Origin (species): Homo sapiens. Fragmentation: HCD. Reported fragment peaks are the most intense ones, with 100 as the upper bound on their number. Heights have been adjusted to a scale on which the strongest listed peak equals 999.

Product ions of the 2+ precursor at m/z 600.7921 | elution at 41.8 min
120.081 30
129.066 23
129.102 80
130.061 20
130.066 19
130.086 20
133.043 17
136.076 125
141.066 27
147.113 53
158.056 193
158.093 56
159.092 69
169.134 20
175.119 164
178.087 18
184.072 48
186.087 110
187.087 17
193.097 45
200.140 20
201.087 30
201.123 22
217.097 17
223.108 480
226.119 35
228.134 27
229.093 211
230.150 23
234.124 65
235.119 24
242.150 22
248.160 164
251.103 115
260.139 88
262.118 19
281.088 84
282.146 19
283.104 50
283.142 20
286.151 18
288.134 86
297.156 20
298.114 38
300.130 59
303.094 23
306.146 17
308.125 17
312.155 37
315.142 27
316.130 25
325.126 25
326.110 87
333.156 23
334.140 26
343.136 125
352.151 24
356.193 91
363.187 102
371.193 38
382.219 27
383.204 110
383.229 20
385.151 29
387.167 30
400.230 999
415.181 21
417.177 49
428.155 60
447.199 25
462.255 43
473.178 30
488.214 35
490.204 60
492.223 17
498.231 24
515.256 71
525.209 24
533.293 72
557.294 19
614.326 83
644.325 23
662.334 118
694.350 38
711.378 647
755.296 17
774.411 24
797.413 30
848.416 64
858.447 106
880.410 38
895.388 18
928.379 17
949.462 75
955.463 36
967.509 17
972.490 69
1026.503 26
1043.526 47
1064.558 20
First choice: [Carbamyl]-NANFPVDPQR - 0.99
Modifications: carbamylation on the N-terminus
Molecular formula: C51H77N17O17
Calculated mass: 1199.5683 Da
Mass error: +1.1 ppm
Source protein: S-formylglutathione hydrolase (ESD, P10768)
Protein positions: 133-142
Species: Homo sapiens
Peak annotations:
* 175.119 = y1+
* 400.230 = y3+
* 515.256 = y4+
* 614.326 = y5+
* 711.378 = y6+
* 356.193 = y6++
* 858.447 = y7+
* 972.490 = y8+
* 1043.526 = y9+
* 158.056 = b1+
* 229.093 = b2+
* 343.136 = b3+
* 490.204 = b4+
* 158.093 = y1-NH3+
* 286.151 = y2-NH3+
* 382.219 = y3-H2O+
* 383.204 = y3-NH3+
* 498.231 = y4-NH3+
* 694.350 = y6-NH3+
* 955.463 = y8-NH3+
* 1026.503 = y9-NH3+
* 325.126 = b3-H2O+
* 326.110 = b3-NH3+
* 473.178 = b4-NH3+
* 130.061 = a1+
* 315.142 = a3+
* 186.087 = AN internal
* 226.119 = PQ internal
* 234.124 = NF-CO internal
* 262.118 = NF internal
* 312.155 = PVD internal
* 333.156 = ANF internal
* 120.081 = Imm-F
Probably co-isolated: SYTWEAVDTK, charge 2, m/z 600.28; its peaks: y1+ 147.113, y2+ 248.160, b2+ 251.103, b3+ 352.151, y3+ 363.187, y4+ 462.255, y5+ 533.293, y6+ 662.334, y7+ 848.416, y8+ 949.462